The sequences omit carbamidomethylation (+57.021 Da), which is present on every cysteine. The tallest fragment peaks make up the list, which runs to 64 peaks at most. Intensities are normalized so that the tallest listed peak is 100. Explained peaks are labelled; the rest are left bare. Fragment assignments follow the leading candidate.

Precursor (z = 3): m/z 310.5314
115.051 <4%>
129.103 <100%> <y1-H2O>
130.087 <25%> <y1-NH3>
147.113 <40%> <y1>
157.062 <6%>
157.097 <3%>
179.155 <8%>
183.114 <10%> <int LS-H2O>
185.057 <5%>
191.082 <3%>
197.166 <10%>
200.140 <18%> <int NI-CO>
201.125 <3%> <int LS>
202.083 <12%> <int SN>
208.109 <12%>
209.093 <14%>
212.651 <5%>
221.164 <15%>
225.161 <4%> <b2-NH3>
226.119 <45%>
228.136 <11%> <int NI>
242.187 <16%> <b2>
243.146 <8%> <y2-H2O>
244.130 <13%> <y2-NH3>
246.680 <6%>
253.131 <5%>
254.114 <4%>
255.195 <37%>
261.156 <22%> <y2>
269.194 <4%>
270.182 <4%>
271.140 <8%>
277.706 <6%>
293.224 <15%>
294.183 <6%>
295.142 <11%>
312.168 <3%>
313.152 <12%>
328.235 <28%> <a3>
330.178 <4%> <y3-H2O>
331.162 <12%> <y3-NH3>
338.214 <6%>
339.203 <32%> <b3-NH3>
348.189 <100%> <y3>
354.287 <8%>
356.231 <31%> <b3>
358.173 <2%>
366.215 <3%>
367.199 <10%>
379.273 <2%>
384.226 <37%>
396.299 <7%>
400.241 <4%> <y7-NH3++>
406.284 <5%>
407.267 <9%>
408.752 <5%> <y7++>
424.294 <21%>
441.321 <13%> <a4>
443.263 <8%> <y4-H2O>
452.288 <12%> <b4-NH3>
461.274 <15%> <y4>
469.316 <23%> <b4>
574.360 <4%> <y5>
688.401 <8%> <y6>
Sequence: IKNILSNK - 99%
Modifications: none | Calculated mass: 928.5706 Da | Precursor mass error: +1.9 ppm | Intensity explained: 62% | Bond coverage: 7 of 7 | Protein: Protein-arginine deiminase type-4 (PADI4, Q9UM07) | Organism: Homo sapiens

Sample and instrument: Source organism: Homo sapiens. Digested with trypsin. Fragmentation: HCD.